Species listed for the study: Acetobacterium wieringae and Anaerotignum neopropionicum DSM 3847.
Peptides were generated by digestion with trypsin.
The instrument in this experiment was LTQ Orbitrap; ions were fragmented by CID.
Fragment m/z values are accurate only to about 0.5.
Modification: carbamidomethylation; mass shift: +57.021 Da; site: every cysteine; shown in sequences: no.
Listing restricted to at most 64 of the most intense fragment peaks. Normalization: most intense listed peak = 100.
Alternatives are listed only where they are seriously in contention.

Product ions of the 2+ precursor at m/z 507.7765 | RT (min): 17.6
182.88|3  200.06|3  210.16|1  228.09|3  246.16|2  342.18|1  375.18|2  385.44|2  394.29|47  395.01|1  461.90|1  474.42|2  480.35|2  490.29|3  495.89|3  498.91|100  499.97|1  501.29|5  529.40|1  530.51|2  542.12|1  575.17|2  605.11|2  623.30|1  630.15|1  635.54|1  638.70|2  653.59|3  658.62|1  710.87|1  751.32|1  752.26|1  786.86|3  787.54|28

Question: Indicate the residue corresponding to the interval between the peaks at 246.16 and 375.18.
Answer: Between the peaks lies a gap of 129.02, matching glutamate (E), for which the residue mass is 129.04.

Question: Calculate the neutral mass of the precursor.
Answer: Subtract 1.00728 from the m/z and multiply the result by 2: 1013.538 Da.

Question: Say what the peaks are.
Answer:
| m/z | ion |
|---|---|
| 246.16 | y2 +VK |
| 375.18 | y3 +E |
| 787.54 | y7 |
| 394.29 | y7^2 |
| 200.06 | a2 |
| 498.91 | parent-18^2 |

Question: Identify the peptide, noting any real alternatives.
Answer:
1. QVPDTVEVK, 99%

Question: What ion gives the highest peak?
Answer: The ion parent-18^2 gives the peak at m/z 498.91; it corresponds to the whole peptide after loss of water.

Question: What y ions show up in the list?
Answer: y2, y3 and y7.

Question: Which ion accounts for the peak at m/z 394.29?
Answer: m/z: 394.29 | Ion: y7^2 | Description: the last 7 residues (PDTVEVK), charge 2+

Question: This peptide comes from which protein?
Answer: Electron transfer flavoprotein small subunit (acrB_2, A0A136WBL4, Anaerotignum neopropionicum), residues 9 to 17 (other genes whose proteins hold it: 1).